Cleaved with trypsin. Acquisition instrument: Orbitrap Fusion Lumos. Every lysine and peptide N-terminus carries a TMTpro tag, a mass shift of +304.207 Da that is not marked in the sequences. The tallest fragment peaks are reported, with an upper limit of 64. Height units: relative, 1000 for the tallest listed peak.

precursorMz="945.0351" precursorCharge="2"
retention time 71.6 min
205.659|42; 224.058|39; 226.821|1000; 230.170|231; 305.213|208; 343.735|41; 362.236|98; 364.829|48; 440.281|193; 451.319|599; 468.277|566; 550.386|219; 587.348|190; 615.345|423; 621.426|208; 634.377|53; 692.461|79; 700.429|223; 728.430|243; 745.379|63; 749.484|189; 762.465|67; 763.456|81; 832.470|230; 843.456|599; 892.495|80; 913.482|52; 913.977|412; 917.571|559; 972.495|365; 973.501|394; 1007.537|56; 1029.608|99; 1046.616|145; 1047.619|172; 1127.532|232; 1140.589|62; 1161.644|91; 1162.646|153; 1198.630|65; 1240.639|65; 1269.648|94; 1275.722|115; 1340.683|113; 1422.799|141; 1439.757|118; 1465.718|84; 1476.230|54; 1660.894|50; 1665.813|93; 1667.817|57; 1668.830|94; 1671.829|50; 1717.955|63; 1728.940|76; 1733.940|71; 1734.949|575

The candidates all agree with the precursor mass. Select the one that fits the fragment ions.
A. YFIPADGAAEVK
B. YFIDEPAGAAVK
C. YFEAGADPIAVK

B = YFIDEPAGAAVK. Matching b and y ions: 6 for A, 14 for B and 5 for C.

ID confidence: 99%
Peak labels: y(1)+ = 451.32, y(2)+ = 550.39, y(3)+ = 621.43, y(4)+ = 692.46, y(5)+ = 749.48, y(7)+ = 917.57, y(8)+ = 1046.62, y(9)+ = 1161.64, b(1)+ = 468.28, b(2)+ = 615.35, b(3)+ = 728.43, b(4)+ = 843.46, b(5)+ = 972.50, b(7)+ = 1140.59, a(1)+ = 440.28, a(2)+ = 587.35, a(3)+ = 700.43, tag ion = 305.21, b(5)+ 13C = 973.50, y(8)+ 13C = 1047.62